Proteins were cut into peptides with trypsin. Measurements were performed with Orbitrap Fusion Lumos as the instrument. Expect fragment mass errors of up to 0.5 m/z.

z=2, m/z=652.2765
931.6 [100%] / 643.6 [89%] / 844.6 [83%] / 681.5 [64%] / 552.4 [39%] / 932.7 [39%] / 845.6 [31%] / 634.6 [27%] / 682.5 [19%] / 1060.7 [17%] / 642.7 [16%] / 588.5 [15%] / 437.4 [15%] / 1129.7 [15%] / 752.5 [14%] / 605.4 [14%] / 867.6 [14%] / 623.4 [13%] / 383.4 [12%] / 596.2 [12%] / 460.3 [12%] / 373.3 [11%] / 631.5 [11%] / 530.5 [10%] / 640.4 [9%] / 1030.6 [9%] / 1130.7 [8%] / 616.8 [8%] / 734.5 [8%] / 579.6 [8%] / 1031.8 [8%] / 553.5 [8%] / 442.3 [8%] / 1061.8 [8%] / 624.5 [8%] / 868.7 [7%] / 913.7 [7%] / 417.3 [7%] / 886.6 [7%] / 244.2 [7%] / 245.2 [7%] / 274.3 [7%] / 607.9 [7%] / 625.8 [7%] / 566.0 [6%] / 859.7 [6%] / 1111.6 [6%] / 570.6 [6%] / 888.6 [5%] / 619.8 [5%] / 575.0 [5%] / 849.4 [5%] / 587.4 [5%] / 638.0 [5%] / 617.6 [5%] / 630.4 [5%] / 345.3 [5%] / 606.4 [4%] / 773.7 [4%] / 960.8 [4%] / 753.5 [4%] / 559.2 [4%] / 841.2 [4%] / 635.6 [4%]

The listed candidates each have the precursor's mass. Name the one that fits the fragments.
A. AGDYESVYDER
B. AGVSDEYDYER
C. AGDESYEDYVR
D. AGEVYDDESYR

C

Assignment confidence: very strong, 99%
Peak identities: b3 (244.2), y2 (274.3), a4 (345.3), b4 (373.3), y3 (437.4), b5-H2O (442.3), b5 (460.3), y4 (552.4), y4 isotope (553.5), y9++ (588.5), b6-H2O (605.4), b6-H2O isotope (606.4), y10++ (616.8), b6 (623.4), p-H2O++ (643.6), y5 (681.5), y5 isotope (682.5), b7-H2O (734.5), b7 (752.5), b7 isotope (753.5), y6 (844.6), y6 isotope (845.6), b8-H2O (849.4), b8 (867.6), b8 isotope (868.7), y7-H2O (913.7), y7 (931.6), y7 isotope (932.7), b9 (1030.6), y8 (1060.7), y8 isotope (1061.8), b10-H2O (1111.6), b10 (1129.7), b10 isotope (1130.7)